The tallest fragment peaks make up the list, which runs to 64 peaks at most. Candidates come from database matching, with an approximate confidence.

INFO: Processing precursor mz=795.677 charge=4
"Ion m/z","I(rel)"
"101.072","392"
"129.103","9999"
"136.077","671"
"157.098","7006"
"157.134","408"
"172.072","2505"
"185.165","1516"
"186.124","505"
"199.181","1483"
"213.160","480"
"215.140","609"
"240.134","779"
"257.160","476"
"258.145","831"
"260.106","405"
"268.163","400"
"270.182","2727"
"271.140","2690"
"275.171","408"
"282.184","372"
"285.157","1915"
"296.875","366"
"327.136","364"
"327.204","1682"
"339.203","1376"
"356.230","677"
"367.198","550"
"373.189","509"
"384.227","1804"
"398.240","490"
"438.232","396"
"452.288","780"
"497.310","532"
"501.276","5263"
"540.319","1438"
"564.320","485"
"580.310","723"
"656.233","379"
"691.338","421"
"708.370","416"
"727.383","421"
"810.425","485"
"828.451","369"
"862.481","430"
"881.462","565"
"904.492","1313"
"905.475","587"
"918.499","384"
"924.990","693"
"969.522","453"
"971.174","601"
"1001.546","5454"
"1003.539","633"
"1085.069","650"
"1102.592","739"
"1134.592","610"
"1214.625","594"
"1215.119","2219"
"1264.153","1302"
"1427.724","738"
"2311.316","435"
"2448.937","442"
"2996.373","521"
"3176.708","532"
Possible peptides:
1. (carb)-LLGNVLVC(cam)VLAHHFGKEFTPPVQAAYQK - 85%
2. something unlisted - 15%
Mods: carbamylation on the N-terminus and carbamidomethylation on C8
Calculated monoisotopic mass: 3178.6750 Da
Bond coverage: 14 of 27
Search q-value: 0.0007
From protein: Hemoglobin subunit beta (HBB, P68871)
Protein positions: 106-133
Species: Homo sapiens
Measured neutral mass: 3178.679 Da
Assignments:
ion	m/z
a1	129.103
b1	157.098
y9	1001.546
y9^2	501.276
b2	270.182
internal-GNV	271.140
internal-GN	172.072
internal-LGN	285.157
internal-LGNV	384.227
b3	327.204
internal-VL-CO	185.165
b5	540.319
y8	904.492
y22^2	1264.153
y2-NH3	258.145
y10	1102.592
y5	580.310
Imm-Y	136.077
y19^2	1085.069
y21^2	1214.625
internal-LVC(cam)	373.189
internal-GK	186.124
internal-PPVQAA	564.320
internal-VL	213.160
y2-H2O	257.160
y6-NH3	691.338
y6	708.370
y2	275.171
internal-VC(cam)	260.106
y3	438.232
Imm-Q	101.072
b15-H2O^2	828.451

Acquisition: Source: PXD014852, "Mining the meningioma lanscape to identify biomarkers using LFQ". Source species: Homo sapiens. Conditions of this sample: material: brain tumor tissue; clinical group: meningioma. Proteins were digested with trypsin. Mass spectrometer Q Exactive, fragmentation HCD.